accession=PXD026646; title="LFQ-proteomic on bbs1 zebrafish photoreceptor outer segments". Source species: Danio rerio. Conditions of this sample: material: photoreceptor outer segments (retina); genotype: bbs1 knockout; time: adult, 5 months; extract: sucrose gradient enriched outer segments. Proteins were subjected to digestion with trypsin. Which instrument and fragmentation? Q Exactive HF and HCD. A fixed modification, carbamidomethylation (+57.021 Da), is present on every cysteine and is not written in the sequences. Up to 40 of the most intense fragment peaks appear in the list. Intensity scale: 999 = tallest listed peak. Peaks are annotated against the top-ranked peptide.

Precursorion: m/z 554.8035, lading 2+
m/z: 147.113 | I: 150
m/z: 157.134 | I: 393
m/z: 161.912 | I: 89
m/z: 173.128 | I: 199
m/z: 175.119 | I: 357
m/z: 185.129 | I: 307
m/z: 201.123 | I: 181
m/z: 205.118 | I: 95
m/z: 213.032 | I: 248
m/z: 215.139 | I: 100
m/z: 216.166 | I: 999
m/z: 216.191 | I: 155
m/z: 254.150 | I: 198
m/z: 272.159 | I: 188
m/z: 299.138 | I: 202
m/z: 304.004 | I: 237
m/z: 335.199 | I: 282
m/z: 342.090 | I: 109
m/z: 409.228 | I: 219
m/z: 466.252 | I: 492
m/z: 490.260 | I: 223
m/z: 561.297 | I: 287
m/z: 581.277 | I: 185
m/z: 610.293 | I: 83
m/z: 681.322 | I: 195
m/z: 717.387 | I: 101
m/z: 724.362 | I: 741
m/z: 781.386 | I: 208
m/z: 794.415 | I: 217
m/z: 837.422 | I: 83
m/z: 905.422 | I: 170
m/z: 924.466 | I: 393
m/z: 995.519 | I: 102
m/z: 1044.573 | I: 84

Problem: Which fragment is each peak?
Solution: 724.362 y_6, 157.134 a_2, 185.129 b_2, 561.297 y_5, 490.260 y_4, 254.150 b_3-H2O, 272.159 b_3, 147.113 y_1, 995.519 y_9

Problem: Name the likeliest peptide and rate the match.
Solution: LASIYATQNK
Chance of being right: 99%